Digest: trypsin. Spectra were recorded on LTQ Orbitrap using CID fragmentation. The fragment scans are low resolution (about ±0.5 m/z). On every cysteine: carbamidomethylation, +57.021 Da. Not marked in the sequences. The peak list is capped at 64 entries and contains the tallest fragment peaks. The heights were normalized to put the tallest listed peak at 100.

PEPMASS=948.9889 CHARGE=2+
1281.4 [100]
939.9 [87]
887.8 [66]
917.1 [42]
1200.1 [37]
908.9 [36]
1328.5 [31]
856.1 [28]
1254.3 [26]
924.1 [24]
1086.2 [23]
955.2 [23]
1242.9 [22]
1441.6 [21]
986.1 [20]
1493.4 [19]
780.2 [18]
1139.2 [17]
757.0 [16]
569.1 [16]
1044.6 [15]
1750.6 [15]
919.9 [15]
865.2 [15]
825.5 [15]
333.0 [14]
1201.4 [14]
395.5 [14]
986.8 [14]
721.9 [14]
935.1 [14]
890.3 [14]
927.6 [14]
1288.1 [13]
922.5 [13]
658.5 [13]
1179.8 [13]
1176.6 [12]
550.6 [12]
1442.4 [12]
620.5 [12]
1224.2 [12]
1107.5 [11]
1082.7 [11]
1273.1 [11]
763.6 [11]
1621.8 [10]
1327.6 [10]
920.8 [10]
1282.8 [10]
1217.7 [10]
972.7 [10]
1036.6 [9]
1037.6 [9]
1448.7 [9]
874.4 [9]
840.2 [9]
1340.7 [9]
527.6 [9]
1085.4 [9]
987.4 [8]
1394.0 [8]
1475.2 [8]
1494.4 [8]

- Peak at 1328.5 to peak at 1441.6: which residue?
  A residue mass of 113.1, that of leucine or isoleucine (L/I), matches the observed gap of 113.1.

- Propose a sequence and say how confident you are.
  QVEVLQYIYEEVQEK
Conf.: confident, 99%

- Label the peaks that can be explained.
  569.1 [b5]; 924.1 [y7]; 939.9 [p-18^2+]; 955.2 [b8-18]; 1200.1 [y9]; 1328.5 [y10]; 1441.6 [y11]; 1493.4 [b12]; 1494.4 [b12 isotope]; 1750.6 [b14]

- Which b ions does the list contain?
  b5, b12 and b14.

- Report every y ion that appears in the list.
  y7, y9, y10 and y11.

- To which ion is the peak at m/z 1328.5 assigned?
  mz=1328.5; ion=y10; description=the last 10 residues (QYIYEEVQEK), charge 1+